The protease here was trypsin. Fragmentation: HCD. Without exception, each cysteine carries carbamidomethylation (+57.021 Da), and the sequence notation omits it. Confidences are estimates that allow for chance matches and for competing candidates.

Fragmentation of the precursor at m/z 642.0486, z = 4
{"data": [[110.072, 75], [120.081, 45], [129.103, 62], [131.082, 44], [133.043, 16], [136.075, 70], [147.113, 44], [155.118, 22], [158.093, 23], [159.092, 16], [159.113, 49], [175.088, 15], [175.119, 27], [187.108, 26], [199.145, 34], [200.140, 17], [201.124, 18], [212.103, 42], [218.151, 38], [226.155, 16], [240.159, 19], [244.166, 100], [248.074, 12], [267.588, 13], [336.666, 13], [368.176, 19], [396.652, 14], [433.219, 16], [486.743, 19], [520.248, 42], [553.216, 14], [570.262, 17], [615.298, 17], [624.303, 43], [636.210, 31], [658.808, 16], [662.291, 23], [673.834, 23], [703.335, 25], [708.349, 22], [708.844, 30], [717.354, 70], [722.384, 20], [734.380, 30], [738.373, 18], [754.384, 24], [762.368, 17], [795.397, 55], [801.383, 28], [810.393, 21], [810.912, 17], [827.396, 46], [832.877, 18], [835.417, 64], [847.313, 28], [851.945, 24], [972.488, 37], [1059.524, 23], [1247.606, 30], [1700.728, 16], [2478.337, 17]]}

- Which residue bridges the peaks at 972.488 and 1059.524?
  Gap of 87.036 observed, consistent with residue mass 87.032 for serine (S).

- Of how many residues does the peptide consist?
  Its length is 26 residues.

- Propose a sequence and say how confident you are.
  MSGECAPNVSVSVSTSHTTISGGGSR - firm, 99%

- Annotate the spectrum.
  110.072 is immonium H; 133.043 is immonium C(cam); 158.093 is y1-NH3; 175.119 is y1; 433.219 is y5; 486.743 is y10²⁺; 520.248 is y6; 615.298 is y13-H2O²⁺; 624.303 is y13²⁺; 636.210 is b6; 673.834 is y14²⁺; 708.349 is y15-H2O²⁺; 708.844 is y15-NH3²⁺; 717.354 is y15²⁺; 734.380 is y8; 801.383 is y17-H2O²⁺; 810.393 is y17²⁺; 835.417 is y9; 847.313 is b8; 972.488 is y10; 1059.524 is y11; 1247.606 is y13